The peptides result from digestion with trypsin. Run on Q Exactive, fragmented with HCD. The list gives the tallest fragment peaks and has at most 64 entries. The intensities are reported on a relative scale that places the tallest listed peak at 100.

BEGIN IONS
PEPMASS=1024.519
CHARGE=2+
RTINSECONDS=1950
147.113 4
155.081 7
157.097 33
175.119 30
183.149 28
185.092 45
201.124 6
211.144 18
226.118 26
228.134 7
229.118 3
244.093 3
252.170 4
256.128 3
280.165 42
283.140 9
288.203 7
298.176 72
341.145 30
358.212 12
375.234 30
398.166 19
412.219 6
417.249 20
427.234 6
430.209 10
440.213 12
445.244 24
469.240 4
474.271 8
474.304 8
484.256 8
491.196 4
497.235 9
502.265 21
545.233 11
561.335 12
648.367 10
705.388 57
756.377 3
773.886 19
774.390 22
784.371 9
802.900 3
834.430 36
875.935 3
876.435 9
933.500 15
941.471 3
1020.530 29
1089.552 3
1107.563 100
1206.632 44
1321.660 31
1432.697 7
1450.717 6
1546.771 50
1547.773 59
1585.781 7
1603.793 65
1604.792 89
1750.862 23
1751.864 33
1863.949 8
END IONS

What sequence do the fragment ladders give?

A precursor at m/z 1024.519 with charge 2+ means a neutral mass of 2047.023 Da.

y ladder (C-terminus first), start = water + proton (19.018):
y1 175.119: +156.101 = R
y2 288.203: +113.084 = L/I
y3 375.234: +87.031 = S
y4 474.304: +99.070 = V
y5 561.335: +87.031 = S
y6 648.367: +87.032 = S
y7 705.388: +57.021 = G
y8 834.430: +129.042 = E
y9 933.500: +99.070 = V
y10 1020.530: +87.030 = S
y11 1107.563: +87.033 = S
y12 1206.632: +99.069 = V
y13 1321.660: +115.028 = D
y15 1546.771: +225.111 = a gap (could be P + Q, in either order)
y16 1603.793: +57.022 = G
y17 1750.862: +147.069 = F
y18 1863.949: +113.087 = L/I
The gap from the last y ion to the whole peptide (MH+) is 184.08, which corresponds to a gap (could be P + S, in either order)

The b ladder begins at 1.007 (a proton) and is read from the N-terminus:
b2 185.092: +184.085 = a gap (could be P + S, in either order)
b3 298.176: +113.084 = L/I
b4 445.244: +147.068 = F
b5 502.265: +57.021 = G
b 941.471: +439.206 = a gap that this step does not resolve

These singly charged ions give only part of the sequence: {184.085}LFG{225.111}DVSSVEGSSVSLR. Leu and Ile weigh the same, so both are written L.

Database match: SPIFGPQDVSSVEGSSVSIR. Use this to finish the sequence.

Gap 184.085 -> SP (184.085)
Gap 225.111 -> PQ (225.111)
Its calculated mass is 2047.022 Da, and the precursor gives 2047.023.

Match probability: 99%
Fragment annotation:
- y11, 1107.56
- y16 13C, 1604.79
- b3, 298.18
- y16, 1603.79
- y15 13C, 1547.77
- y7, 705.39
- y15, 1546.77
- b2, 185.09
- y12, 1206.63
- b3-H2O, 280.17
- y8, 834.43
- y17 13C, 1751.86
- a2, 157.10
- y13, 1321.66
- int(PQD), 341.15
- y1, 175.12
- y3, 375.23
- y10, 1020.53
- int(PI-CO), 183.15
- int(PQ), 226.12
- b4, 445.24
- y17, 1750.86
- y15++ 13C, 774.39
- b5, 502.27
- a4, 417.25
- int(GPQD), 398.17
- y15++, 773.89
- int(PI), 211.14
- y9, 933.50
- y3-NH3, 358.21
- int(PQDV), 440.21
- y5, 561.34
- y6, 648.37
- int(FGPQ), 430.21
- int(GPQ), 283.14
- b5-H2O, 484.26
- y4, 474.30
- a5, 474.27
- y18, 1863.95
- y14-NH3, 1432.70
- y2, 288.20
- int(GP), 155.08
- y16-H2O, 1585.78
- int(SI), 201.12
- b4-H2O, 427.23
- int(QD), 244.09
- b9, 941.47
- int(VE), 229.12
- y17++, 875.94
- y11-H2O, 1089.55